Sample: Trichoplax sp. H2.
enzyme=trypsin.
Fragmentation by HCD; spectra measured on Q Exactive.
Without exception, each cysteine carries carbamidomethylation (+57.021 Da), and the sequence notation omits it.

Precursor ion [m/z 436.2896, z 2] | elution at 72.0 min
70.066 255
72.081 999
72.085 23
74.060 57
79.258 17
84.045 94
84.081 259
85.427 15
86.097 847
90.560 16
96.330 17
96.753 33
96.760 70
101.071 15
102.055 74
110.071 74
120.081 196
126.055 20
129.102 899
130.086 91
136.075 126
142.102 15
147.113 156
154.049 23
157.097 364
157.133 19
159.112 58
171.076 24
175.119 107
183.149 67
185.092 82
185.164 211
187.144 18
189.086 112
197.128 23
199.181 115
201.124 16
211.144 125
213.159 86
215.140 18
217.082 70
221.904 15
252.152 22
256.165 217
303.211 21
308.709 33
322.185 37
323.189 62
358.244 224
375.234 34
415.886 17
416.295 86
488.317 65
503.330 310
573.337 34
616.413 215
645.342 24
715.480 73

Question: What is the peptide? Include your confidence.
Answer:
* GVVLSLRK	99%

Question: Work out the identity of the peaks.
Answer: 72.081 is immonium V, 84.081 is immonium K-NH3, 86.097 is immonium L/I, 129.102 is a2, 130.086 is y1-NH3, 147.113 is y1, 157.097 is b2, 185.164 is internal VL-CO, 201.124 is internal LS, 213.159 is internal VL, 256.165 is b3, 303.211 is y2, 308.709 is y5++, 358.244 is y6++, 416.295 is y3, 503.330 is y4, 616.413 is y5, 715.480 is y6

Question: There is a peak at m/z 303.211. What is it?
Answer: Identity of m/z 303.211: y2 - the last 2 residues (RK), charge 1+.